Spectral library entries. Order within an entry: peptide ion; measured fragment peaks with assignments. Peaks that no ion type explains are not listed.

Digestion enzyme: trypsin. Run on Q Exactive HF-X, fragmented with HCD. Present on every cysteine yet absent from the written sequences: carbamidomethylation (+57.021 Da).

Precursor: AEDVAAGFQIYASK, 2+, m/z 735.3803
102.057;0.11 immonium E,
120.083;0.19 immonium F,
129.104;0.24 y1-H2O,
130.088;0.11 y1-NH3,
136.078;0.48 immonium Y,
147.115;0.24 y1,
173.095;0.29 a2,
201.090;0.35 b2,
234.148;0.12 y2,
286.143;0.14 internal DVA,
305.187;0.15 y3,
316.118;1.00 b3,
415.190;0.18 b4,
468.255;0.25 y4,
581.340;0.15 y5,
856.465;0.10 y7,
913.489;0.58 y8,
984.529;0.47 y9,
1055.567;0.60 y10
Est. probability: 0.99

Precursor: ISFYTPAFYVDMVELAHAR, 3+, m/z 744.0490
104.055;0.06 immonium M,
120.083;1.00 immonium F,
136.078;0.32 immonium Y,
141.104;0.10 internal PA-CO,
169.099;0.26 internal PA,
173.131;0.28 a2,
175.122;0.08 y1,
183.115;0.07 b2-H2O,
185.132;0.05 internal LA,
201.126;0.32 b2,
207.116;0.14 internal SF-CO,
235.111;0.13 internal SF,
237.127;0.07 internal YT-CO,
246.159;0.11 y2,
265.122;0.12 internal YT,
270.149;0.10 internal TPA,
283.148;0.33 internal FY-CO,
311.143;0.24 internal FY,
316.170;0.33 internal PAF,
330.186;0.37 b3-H2O,
348.197;0.08 b3,
383.221;0.20 y3,
398.176;0.09 internal SFY,
412.193;0.10 internal FYT,
417.219;0.08 internal TPAF,
454.259;0.23 y4,
479.235;0.21 internal PAFY,
499.225;0.10 internal SFYT,
550.313;0.05 y5-NH3,
567.346;0.20 y5,
578.304;0.12 internal PAFYV,
594.297;0.05 b5-H2O,
652.339;0.06 y11++,
693.335;0.13 internal PAFYVD,
696.388;0.43 y6,
725.870;0.14 y12++,
761.384;0.05 y13++,
795.459;0.27 y7,
809.917;0.86 y14++,
860.441;0.30 y15++,
926.502;0.23 y8,
1041.528;0.60 y9,
1140.598;0.41 y10,
1303.664;0.38 y11,
1450.732;0.16 y12,
1521.785;0.05 y13,
1618.826;0.16 y14
Est. probability: 0.99

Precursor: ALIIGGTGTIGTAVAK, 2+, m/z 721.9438
129.104;0.17 y1-H2O,
130.088;0.08 y1-NH3,
147.115;0.21 y1,
157.136;0.27 a2,
185.131;0.83 b2,
199.183;0.29 internal LI-CO,
201.126;0.05 y2-NH3,
218.153;0.12 y2,
227.179;0.14 internal LI,
242.153;0.08 internal AVA,
298.217;1.00 b3,
317.224;0.07 y3,
388.262;0.07 y4,
411.302;0.06 b4,
546.332;0.23 y6,
564.331;0.08 y13-H2O++,
659.421;0.08 y7,
760.466;0.06 y8,
817.490;0.24 y9,
918.541;0.10 y10,
975.560;0.30 y11,
1014.570;0.14 y12-H2O,
1032.583;0.97 y12,
1127.662;0.05 y13-H2O,
1145.670;0.40 y13
Est. probability: 0.99

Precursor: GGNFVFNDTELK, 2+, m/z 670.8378
115.052;0.11 b2,
120.083;0.23 immonium F,
129.104;0.15 y1-H2O,
130.088;0.07 y1-NH3,
147.115;0.14 y1,
172.075;0.05 internal GN,
219.152;0.07 internal FV-CO,
229.096;0.58 b3,
234.126;0.11 internal NF-CO,
243.137;0.05 internal EL,
247.147;0.04 internal FV,
260.200;0.11 y2,
262.123;0.06 internal NF,
348.171;0.40 a4,
361.194;0.04 internal NFV,
376.166;0.27 b4,
389.245;0.05 y3,
447.240;0.08 a5,
458.209;0.10 b5-NH3,
475.238;0.07 b5,
490.296;0.13 y4,
605.328;0.07 y5,
719.366;0.23 y6,
866.437;1.00 y7,
965.507;0.51 y8,
1112.582;0.10 y9
Est. probability: 0.99